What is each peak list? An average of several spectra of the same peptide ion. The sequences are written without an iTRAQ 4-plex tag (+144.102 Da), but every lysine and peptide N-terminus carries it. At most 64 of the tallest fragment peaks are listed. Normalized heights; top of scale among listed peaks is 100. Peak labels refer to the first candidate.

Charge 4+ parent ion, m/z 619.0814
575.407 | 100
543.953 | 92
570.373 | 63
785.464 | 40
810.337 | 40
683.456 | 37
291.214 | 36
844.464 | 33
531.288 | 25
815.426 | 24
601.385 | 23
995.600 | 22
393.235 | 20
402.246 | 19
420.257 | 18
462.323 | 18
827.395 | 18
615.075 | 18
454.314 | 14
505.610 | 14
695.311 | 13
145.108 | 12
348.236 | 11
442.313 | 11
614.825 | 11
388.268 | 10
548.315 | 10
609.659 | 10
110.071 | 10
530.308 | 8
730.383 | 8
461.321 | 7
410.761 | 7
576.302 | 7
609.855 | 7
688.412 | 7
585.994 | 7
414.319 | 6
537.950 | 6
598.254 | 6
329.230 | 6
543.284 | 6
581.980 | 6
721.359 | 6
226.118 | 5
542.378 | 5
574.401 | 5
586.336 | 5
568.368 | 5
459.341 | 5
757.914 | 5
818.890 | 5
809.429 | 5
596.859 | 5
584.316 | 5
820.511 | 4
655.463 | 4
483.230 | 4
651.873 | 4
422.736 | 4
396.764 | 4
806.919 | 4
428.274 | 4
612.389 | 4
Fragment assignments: 291.214: y1, 420.257: y2, 548.315: y3, 844.464: y6, 422.736: y6 2+, 721.359: y11 2+, 827.395: y13 2+, 329.230: b2, 442.313: b3, 570.373: b4, 683.456: b5, 820.511: b6, 410.761: b6 2+, 651.873: b10 2+, 757.914: b12 2+, 505.610: b12 3+, 815.426: b13 2+, 543.953: b13 3+, 576.302: b14 3+, 402.246: y2-H2O, 530.308: y3-H2O, 531.288: y3-NH3, 730.383: y5-NH3, 818.890: y13-NH3 2+, 586.336: b9-NH3 2+, 806.919: b13-NH3 2+, 414.319: a3, 542.378: a4, 655.463: a5, 614.825: parent-NH3 4+, 226.118: internal PQ, 483.230: internal PDRN, 695.311: internal PDRNPD, 110.071: imm(H), 145.108: intact tag, 615.075: parent-NH3 4+ iso1
First choice: LALQLHPDRNPDDPQAQEK (prob. 99%)
Elemental formula: C101[13C]6H173N31[15N]2O34
Monoisotopic mass: 2472.2965 Da
Cleavages seen: 13 of 18

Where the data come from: The sample material stems from Plasmodium falciparum. Fragment ions were generated by HCD.